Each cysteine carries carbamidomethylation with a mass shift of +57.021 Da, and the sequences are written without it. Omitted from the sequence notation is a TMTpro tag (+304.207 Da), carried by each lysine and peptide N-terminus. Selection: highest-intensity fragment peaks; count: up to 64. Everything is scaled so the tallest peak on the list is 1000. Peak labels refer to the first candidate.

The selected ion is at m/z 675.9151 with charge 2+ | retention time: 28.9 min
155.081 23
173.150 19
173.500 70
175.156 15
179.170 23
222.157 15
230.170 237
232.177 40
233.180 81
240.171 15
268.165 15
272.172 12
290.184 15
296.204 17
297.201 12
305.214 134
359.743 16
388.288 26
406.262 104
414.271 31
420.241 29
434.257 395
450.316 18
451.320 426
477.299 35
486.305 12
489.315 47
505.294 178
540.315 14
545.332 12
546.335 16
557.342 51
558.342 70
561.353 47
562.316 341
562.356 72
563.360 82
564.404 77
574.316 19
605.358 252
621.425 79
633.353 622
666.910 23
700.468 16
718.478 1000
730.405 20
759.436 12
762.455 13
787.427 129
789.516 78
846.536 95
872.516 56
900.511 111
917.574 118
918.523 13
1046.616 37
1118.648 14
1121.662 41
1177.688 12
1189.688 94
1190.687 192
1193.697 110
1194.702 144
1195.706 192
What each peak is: y1+ +K 451.320, y2+ +I 564.404, y3+ +G 621.425, y4+ +P 718.478, y4++ 359.743, y5+ +A 789.516, y6+ +G 846.536, y7+ +A 917.574, b1+ +E 434.257, b2+ +A 505.294, b3+ +G 562.316, b4+ +A 633.353, b5+ +P 730.405, b6+ +G 787.427, b7+ +I 900.511, y4-H2O+ 700.468, a1+ 406.262, a2+ 477.299, a4+ 605.358, a6+ 759.436, a7+ 872.516, precursor-H2O++ 666.910, int. PG 155.081, int. PGI 268.165, tag ion 305.214
Plausible peptides:
#1 EAGAPGIK (0.99)
Modifications: only the fixed ones | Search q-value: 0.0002 | Precursor neutral mass: 1349.816 Da

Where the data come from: The sample was sourced from Rattus norvegicus. Sample details: material: whole brain. Digestion of the proteins employed trypsin. MS2 spectra: HCD, acquired on Orbitrap Fusion.